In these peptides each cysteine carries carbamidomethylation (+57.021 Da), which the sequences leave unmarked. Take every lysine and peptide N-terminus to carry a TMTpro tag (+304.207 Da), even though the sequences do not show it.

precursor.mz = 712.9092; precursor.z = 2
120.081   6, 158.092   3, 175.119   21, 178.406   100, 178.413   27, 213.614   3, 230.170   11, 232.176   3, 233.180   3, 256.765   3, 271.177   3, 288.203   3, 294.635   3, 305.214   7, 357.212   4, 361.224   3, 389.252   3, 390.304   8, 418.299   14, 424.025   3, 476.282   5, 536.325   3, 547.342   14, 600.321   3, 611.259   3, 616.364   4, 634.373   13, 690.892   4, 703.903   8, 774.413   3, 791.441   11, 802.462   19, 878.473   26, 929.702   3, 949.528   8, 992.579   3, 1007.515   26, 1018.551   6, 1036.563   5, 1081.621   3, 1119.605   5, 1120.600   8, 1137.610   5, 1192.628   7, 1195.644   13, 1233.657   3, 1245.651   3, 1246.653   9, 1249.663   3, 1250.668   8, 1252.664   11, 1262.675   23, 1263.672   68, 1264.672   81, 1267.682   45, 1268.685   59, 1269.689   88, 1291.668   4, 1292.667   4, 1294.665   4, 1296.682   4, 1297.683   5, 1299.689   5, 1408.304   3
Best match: IESPAFSTLR [99%]
Mods: only the fixed ones | Elemental formula: C58[13C]7H106N14[15N]2O19 | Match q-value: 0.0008 | Observed mass: 1423.804 Da | Order not fixed by the main ion series: P4-A5
Labelled peaks: {"y1": 175.119, "y2": 288.203, "y3": 389.252, "y4": 476.282, "y7": 791.441, "y8": 878.473, "y9": 1007.515, "b1": 418.299, "b2": 547.342, "b3": 634.373, "b5": 802.462, "b6": 949.528, "b7": 1036.563, "b8": 1137.610, "y1-NH3": 158.092, "y2-NH3": 271.177, "y7-NH3": 774.413, "b3-H2O": 616.364, "b7-H2O": 1018.551, "b8-H2O": 1119.605, "a1": 390.304, "precursor-H2O++": 703.903, "imm. F": 120.081, "cleaved tag": 305.214}

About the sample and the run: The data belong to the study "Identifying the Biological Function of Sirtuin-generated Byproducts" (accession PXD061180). The origin of the sample is Homo sapiens. Sample conditions: strain: HCT116; material: cell lysate; extract: soluble fraction after 48-58 °C heat gradient; multiplexed treatments: water control, O-acetyl-ADP-ribose, ADP-ribose, nicotinamide, NAD, AMP (1 mM each). Cleavage enzyme: trypsin. Instrument: Orbitrap Fusion Lumos, HCD.